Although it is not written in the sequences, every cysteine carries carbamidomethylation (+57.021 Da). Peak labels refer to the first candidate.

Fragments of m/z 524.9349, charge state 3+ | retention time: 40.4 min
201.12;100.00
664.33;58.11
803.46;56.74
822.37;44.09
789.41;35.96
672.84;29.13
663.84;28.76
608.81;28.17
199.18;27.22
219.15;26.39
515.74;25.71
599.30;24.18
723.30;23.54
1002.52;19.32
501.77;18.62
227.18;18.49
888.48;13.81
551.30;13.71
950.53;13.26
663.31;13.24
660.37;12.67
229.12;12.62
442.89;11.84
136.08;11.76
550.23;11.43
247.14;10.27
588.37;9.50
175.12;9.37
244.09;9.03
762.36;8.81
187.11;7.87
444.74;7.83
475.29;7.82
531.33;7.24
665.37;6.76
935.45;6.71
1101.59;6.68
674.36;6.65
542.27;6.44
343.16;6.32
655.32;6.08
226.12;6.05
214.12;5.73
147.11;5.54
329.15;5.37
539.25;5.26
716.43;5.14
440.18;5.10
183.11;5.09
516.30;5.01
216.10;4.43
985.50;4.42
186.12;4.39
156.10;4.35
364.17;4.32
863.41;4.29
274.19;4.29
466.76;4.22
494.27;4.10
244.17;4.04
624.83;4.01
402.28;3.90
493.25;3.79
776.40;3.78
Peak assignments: y1 at 175.12; VN-CO internal at 186.12; a2 at 201.12; VN internal at 214.12; QD-CO internal at 216.10; b2 at 229.12; QD internal at 244.09; y2 at 274.19; DVN internal at 329.15; QDV internal at 343.16; y3 at 402.28; y7^2 at 444.74; y8-NH3^2 at 493.25; y8^2 at 501.77; y4 at 531.33; y9^2 at 551.30; y10^2 at 608.81; y5 at 660.37; y11-H2O^2 at 663.84; y11-NH3^2 at 664.33; y11^2 at 672.84; y6 at 789.41; y7 at 888.48; y8-NH3 at 985.50; y8 at 1002.52; y9 at 1101.59
Top hit: DIQDVNVEEEKVR
Assignment confidence: very strong
Mods: none | Elemental formula: C65H109N19O26 | Precursor mass error: +2.4 ppm | Precursor neutral mass: 1571.783 Da
Likely co-fragmented peptide: VFSQITVQK, charge 2, m/z 525.30; its peaks: y1 at 147.11; b2 at 247.14; y4 at 475.29; y5 at 588.37; y6 at 716.43; y7 at 803.46; y8 at 950.53

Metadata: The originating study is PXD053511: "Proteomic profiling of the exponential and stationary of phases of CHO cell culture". The material is from Cricetulus griseus. The sample: strain: CHO-K1GS (non-antibody producing); material: cell pellet; medium: CD FortiCHO with 4 mM L-glutamine; treatment: cycloheximide before harvest; dose: 100 µg/ml for 5 min; time: 96 h (exponential phase). Protease used: trypsin. Measured on Orbitrap Eclipse (HCD).